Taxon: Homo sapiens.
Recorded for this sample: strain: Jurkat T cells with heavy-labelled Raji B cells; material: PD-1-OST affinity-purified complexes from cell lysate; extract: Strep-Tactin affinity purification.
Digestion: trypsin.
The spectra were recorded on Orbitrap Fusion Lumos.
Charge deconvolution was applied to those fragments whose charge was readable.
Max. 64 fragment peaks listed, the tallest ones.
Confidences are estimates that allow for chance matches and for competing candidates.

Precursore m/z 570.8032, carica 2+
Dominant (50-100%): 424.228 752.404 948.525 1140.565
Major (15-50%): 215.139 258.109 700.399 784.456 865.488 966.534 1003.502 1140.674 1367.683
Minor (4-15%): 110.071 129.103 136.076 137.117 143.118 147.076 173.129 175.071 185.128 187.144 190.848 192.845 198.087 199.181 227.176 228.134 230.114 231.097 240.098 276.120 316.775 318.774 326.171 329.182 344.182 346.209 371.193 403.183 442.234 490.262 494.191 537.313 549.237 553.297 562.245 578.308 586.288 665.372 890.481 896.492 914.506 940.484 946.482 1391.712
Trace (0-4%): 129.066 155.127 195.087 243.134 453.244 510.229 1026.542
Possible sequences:
* SSTLSQLPGDK[+8.0142] (confidence 99%)
PTMs: a heavy SILAC label on K11 | Monoisotopic mass: 1139.5914 Da | Intensity explained: 47% | Cleavages seen: 7 of 10 | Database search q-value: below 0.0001 | From protein: C-Jun-amino-terminal kinase-interacting protein 4 (SPAG9, O60271) | Measured neutral mass: 1139.592 Da | Order not fixed by the main ion series: P8-D10
Peak annotations:
y1 +K[+8.0142]: 155.127
y4 +PGD: 424.228
y5 +L: 537.313
y6 +Q: 665.372
y7 +S: 752.404
y8 +L: 865.488
y9 +T: 966.534
b2 +SS: 175.071
b3 +T: 276.120
y1-H2O: 137.117
y9-H2O: 948.525
b3-H2O: 258.109
b4-H2O: 371.193
b6-H2O: 586.288
a2: 147.076
TL-CO internal: 187.144
TL internal: 215.139
LSQ internal: 329.182